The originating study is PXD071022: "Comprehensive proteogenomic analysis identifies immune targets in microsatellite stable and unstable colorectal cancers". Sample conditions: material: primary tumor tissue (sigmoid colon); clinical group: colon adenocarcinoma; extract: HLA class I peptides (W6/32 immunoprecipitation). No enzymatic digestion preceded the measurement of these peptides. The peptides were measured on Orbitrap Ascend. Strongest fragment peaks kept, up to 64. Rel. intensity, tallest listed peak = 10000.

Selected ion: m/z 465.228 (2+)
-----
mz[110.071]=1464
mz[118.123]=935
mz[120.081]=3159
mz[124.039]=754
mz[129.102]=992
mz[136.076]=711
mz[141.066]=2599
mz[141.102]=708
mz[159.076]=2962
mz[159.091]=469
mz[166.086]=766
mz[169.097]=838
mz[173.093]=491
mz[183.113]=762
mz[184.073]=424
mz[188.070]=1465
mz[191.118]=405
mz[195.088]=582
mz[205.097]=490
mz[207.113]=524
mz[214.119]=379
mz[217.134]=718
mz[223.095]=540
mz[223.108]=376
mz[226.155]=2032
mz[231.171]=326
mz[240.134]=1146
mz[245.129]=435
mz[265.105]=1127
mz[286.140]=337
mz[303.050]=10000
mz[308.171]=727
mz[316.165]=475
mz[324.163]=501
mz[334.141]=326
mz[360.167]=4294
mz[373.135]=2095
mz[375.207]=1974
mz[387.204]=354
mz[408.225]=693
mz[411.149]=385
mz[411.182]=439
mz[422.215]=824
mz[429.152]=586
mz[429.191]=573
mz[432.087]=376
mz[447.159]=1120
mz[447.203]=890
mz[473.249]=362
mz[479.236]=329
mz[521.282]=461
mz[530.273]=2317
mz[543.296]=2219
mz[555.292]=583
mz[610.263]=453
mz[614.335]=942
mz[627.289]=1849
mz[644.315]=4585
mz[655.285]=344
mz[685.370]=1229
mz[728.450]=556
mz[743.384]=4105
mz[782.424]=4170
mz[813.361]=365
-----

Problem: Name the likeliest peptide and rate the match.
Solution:
#1 GEVNGIHGF: secure, 99%

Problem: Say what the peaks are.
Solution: 110.071 = immonium H, 120.081 = immonium F, 159.076 = a2, 166.086 = y1, 205.097 = y2-H2O, 223.108 = y2, 286.140 = b3, 308.171 = internal-GIH, 360.167 = y3, 422.215 = internal-NGIH, 473.249 = y4, 530.273 = y5, 627.289 = y6-NH3, 644.315 = y6, 743.384 = y7
Likely interfering peptide: FPAAPAPKM, 2+, precursor 465.25. Ions: 245.129 = b2, 316.165 = b3, 375.207 = y3, 387.204 = b4, 543.296 = y5, 555.292 = b6, 614.335 = y6, 685.370 = y7, 782.424 = y8